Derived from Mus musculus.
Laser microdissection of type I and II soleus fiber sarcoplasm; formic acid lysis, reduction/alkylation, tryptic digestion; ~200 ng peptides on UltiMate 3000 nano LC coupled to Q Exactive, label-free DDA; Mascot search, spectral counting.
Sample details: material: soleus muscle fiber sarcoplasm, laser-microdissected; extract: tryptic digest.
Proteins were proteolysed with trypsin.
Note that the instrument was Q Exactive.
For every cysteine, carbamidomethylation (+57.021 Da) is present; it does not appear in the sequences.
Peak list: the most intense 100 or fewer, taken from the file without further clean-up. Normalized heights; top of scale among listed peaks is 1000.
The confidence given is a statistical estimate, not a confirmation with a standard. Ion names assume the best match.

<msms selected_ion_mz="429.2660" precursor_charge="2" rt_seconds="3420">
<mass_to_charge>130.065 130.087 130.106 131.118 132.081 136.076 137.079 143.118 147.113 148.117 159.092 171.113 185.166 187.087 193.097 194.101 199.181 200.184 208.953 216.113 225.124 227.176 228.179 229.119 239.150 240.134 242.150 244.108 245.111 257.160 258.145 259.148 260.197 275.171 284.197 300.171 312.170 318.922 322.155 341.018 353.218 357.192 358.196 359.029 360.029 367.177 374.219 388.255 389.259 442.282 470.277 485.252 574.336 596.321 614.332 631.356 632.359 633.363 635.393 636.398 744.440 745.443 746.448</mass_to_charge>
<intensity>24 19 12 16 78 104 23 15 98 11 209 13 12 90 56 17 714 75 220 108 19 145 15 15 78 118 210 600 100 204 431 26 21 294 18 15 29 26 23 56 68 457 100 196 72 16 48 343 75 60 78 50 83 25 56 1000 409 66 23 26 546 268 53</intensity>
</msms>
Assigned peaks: y1 +K at 147.113; y2 +Q at 275.171; y3 +L at 388.255; y4 +W at 574.336; y5 +G at 631.356; y6 +L at 744.440; b2 +IL at 227.176; b3 +G at 284.197; b4 +W at 470.277; y1-NH3 at 130.087; y2-H2O at 257.160; y2-NH3 at 258.145; y5-NH3 at 614.332; a2 at 199.181; a4 at 442.282; internal LG-CO at 143.118; internal LG at 171.113; internal GW-CO at 216.113; internal LQ at 242.150; internal GW at 244.108; internal WL at 300.171; internal LGW at 357.192; internal GWLQ at 485.252; immonium W at 159.092; y1 13C at 148.117; a2 13C at 200.184; b2 13C at 228.179; internal GW 13C at 245.111; y2-NH3 13C at 259.148; internal LGW 13C at 358.196; y3 13C at 389.259; y5 13C at 632.359; y5 13C2 at 633.363; y6 13C at 745.443; y6 13C2 at 746.448
Best hit: ILGWLQK (near certain, 99%)
Formula: C42H68N10O9; Mass error: +0.4 ppm; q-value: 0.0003; Species: Mus musculus; Neutral mass: 856.517 Da; Order not shown by the fragments: none